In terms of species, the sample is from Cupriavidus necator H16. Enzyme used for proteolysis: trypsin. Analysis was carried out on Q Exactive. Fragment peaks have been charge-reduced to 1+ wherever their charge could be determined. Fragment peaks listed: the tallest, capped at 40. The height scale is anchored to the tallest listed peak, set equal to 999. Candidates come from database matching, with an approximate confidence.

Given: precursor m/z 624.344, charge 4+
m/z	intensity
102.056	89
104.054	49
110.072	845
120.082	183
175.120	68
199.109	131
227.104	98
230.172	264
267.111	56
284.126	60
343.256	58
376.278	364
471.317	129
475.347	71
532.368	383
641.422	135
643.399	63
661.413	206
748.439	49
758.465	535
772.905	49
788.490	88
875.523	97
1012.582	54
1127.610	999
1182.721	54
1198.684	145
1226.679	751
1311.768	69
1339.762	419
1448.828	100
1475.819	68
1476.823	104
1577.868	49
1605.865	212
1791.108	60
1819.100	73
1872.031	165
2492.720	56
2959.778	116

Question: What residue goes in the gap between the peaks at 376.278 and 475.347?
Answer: The spacing of 99.069 matches valine (V), whose residue mass is 99.068.

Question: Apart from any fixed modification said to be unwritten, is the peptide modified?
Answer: Yes, a TMT 6/10/11-plex tag on the N-terminus and a TMT 6/10/11-plex tag on K18.

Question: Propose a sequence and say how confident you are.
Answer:
1) [TMT6plex]-LQLGFSHDVIHEMPEGVK[TMT6plex]: 0.99

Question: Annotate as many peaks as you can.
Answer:
| m/z | ion |
|---|---|
| 102.056 | imm E |
| 104.054 | imm M |
| 110.072 | imm H |
| 120.082 | imm F |
| 199.109 | PE-CO internal |
| 227.104 | PE internal |
| 230.172 | whole tag |
| 267.111 | HE internal |
| 284.126 | PEG internal |
| 343.256 | b1 |
| 376.278 | y1 |
| 471.317 | b2 |
| 475.347 | y2 |
| 532.368 | y3 |
| 641.422 | b4 |
| 643.399 | y4-H2O |
| 661.413 | y4 |
| 758.465 | y5 |
| 788.490 | b5 |
| 875.523 | b6 |
| 1012.582 | b7 |
| 1127.610 | b8 |
| 1198.684 | a9 |
| 1226.679 | b9 |
| 1311.768 | a10 |
| 1339.762 | b10 |
| 1448.828 | a11 |
| 1476.823 | b11 |
| 1577.868 | a12 |
| 1605.865 | b12 |

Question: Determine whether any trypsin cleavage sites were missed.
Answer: No.

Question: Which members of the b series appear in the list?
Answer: b1, b2, b4, b5, b6, b7, b8, b9, b10, b11 and b12.